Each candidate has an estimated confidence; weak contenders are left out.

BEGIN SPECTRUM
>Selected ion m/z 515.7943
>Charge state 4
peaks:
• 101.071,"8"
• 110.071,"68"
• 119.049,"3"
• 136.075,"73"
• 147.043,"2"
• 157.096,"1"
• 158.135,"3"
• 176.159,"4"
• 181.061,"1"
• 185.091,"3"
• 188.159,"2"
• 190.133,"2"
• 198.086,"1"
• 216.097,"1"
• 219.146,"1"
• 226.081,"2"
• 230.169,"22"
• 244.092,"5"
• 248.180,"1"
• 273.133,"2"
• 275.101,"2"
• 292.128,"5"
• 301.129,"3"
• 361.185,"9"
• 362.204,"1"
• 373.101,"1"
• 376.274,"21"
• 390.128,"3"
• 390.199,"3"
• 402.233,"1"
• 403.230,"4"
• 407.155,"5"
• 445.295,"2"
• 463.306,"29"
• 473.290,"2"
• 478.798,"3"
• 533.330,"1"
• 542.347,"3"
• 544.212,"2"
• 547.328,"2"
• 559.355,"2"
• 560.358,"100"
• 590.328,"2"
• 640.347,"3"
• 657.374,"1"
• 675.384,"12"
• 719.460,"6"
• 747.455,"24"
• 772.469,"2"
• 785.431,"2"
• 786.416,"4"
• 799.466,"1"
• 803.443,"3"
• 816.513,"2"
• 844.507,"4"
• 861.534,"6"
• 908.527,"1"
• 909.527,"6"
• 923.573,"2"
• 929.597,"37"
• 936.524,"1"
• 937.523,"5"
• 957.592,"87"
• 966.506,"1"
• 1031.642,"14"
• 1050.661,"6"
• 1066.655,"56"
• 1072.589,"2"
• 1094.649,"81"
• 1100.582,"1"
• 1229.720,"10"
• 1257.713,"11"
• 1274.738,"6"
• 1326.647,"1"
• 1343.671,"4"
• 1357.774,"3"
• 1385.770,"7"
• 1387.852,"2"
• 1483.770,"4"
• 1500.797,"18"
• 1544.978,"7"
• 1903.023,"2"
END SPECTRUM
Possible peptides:
* [TMT6plex]-C[Carbamidomethyl]K[TMT6plex]PLHYQDPSK[TMT6plex] - 99%
Modified residues: a TMT 6/10/11-plex tag on the N-terminus, carbamidomethylation on C1, a TMT 6/10/11-plex tag on K2 and a TMT 6/10/11-plex tag on K11 | Chemical formula: C84[13C]12H153N20[15N]3O24S | Theoretical neutral mass: 2059.1493 Da | Bonds covered: 10 of 10
Peak identities:
376.274 y1
463.306 y2
560.358 y3
675.384 y4
803.443 y5
966.506 y6
390.199 b1
747.455 b2
844.507 b3
957.592 b4
1094.649 b5
1257.713 b6
1385.770 b7
1500.797 b8
445.295 y2-H2O
542.347 y3-H2O
657.374 y4-H2O
785.431 y5-H2O
786.416 y5-NH3
1483.770 b8-NH3
362.204 a1
719.460 a2
816.513 a3
929.597 a4
1066.655 a5
1229.720 a6
1357.774 a7
157.096 internal PS-CO
185.091 internal PS
216.097 internal QD-CO
244.092 internal QD
273.133 internal HY-CO
292.128 internal YQ
301.129 internal HY
407.155 internal YQD
544.212 internal HYQD
101.071 imm(Q)
110.071 imm(H)
136.075 imm(Y)
230.169 tag ion

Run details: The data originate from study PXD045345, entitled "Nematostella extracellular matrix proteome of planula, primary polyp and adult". Taxon: Nematostella vectensis. Conditions of this sample: material: decellularized mesoglea (extracellular matrix). Protein digestion was performed with trypsin. Instrument used: Q Exactive.